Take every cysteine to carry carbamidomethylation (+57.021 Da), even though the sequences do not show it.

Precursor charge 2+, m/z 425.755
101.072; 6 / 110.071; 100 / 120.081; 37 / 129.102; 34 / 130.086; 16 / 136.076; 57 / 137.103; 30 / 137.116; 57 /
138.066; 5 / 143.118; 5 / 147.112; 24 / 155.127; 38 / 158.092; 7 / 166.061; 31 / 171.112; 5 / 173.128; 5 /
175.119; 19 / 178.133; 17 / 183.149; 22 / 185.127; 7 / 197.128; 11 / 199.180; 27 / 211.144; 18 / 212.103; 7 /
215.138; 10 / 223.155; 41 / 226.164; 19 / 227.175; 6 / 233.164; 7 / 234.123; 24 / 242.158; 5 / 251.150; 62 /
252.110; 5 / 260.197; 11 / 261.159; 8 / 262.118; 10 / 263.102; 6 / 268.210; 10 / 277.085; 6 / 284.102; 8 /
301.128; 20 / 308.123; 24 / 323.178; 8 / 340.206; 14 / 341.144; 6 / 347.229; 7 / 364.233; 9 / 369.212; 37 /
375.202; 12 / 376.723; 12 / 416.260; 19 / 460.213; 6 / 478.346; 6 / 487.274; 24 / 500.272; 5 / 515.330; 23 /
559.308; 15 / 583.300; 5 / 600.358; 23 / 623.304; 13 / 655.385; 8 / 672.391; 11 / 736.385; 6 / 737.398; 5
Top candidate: LHIFNAK(+8) (prob. 99%)
PTMs: a heavy SILAC label on K7; Calculated mass: 849.4952 Da; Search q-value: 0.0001; Organism: Homo sapiens; Residues the ladder does not order: none
Fragment assignments:
| m/z | ion |
|---|---|
| 110.071 | H immonium |
| 120.081 | F immonium |
| 137.116 | y1-H2O |
| 155.127 | y1 |
| 223.155 | a2 |
| 226.164 | y2 |
| 251.150 | b2 |
| 323.178 | y3-NH3 |
| 340.206 | y3 |
| 364.233 | b3 |
| 369.212 | y6²⁺ |
| 375.202 | IFN internal |
| 487.274 | y4 |
| 600.358 | y5 |

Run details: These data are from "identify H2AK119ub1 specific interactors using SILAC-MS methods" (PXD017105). Origin (species): Homo sapiens. Sample conditions: strain: HEK293T; material: nuclear extract pull-down; extract: mononucleosome pull-down, in-gel digest; bait: H2AK119ub1 mononucleosome and unmodified H2A mononucleosome mixed. Protease for the digest: trypsin. The fragmentation method was HCD, and the measurements were made on Q Exactive.